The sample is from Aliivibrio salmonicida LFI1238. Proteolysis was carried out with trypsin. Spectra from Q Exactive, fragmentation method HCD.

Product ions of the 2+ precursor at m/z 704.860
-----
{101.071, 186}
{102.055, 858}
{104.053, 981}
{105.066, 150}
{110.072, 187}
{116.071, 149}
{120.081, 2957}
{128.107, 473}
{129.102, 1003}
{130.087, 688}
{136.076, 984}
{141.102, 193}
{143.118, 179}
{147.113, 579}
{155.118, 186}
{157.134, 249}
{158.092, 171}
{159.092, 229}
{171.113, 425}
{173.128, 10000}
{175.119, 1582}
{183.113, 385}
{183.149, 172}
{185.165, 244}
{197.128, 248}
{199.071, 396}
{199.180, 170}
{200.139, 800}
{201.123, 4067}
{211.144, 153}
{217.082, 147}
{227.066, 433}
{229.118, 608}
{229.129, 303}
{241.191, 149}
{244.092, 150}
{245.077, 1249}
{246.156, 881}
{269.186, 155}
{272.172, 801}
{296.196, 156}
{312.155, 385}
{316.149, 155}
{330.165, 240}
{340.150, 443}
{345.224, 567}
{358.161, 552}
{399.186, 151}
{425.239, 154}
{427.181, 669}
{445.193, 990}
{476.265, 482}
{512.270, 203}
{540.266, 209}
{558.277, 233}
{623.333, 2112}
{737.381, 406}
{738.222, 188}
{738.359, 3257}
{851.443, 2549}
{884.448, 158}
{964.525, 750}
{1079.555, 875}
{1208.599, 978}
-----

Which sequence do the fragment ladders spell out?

With m/z 704.860 and charge 2+, the precursor has a neutral mass of 1407.705 Da.

With water plus a proton (19.018) as the starting point, the y ladder from the C-terminus reads:
y1 175.119: +156.101 = R
y2 246.156: +71.037 = A
y3 345.224: +99.068 = V
y4 476.265: +131.041 = M
y5 623.333: +147.068 = F
y6 738.359: +115.026 = D
y7 851.443: +113.084 = L/I
y8 964.525: +113.082 = L/I
y9 1079.555: +115.030 = D
y10 1208.599: +129.044 = E
Step from the last y ion to MH+: 200.11 = a gap consistent with L/I + S, or T + V

b series, read from the N-terminus, starting from a proton (1.007):
b2 201.123: +200.116 = a gap consistent with L/I + S, or T + V
b3 330.165: +129.042 = E
b4 445.193: +115.028 = D
b5 558.277: +113.084 = L/I

These singly charged ions give only part of the sequence: <200.116>EDLLDFMVAR. Read L as L or I.

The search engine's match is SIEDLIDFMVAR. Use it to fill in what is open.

200.116 Da is SI, whose residues add up to 200.116.
The peptide's calculated mass is 1407.707 Da.

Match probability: 99%
Fragment annotation: imm. E at 102.055 | imm. M at 104.053 | imm. F at 120.081 | internal VA-CO at 143.118 | y1-NH3 at 158.092 | internal VA at 171.113 | a2 at 173.128 | y1 at 175.119 | b2-H2O at 183.113 | b2 at 201.123 | internal ED-CO at 217.082 | internal ED-H2O at 227.066 | internal DL at 229.118 | y2-NH3 at 229.129 | internal ED at 245.077 | y2 at 246.156 | b3-H2O at 312.155 | b3 at 330.165 | internal IED-H2O at 340.150 | y3 at 345.224 | internal IED at 358.161 | b4-H2O at 427.181 | b4 at 445.193 | y4 at 476.265 | b5-H2O at 540.266 | b5 at 558.277 | y5 at 623.333 | y6 at 738.359 | y7 at 851.443 | y8 at 964.525 | y9 at 1079.555 | y10 at 1208.599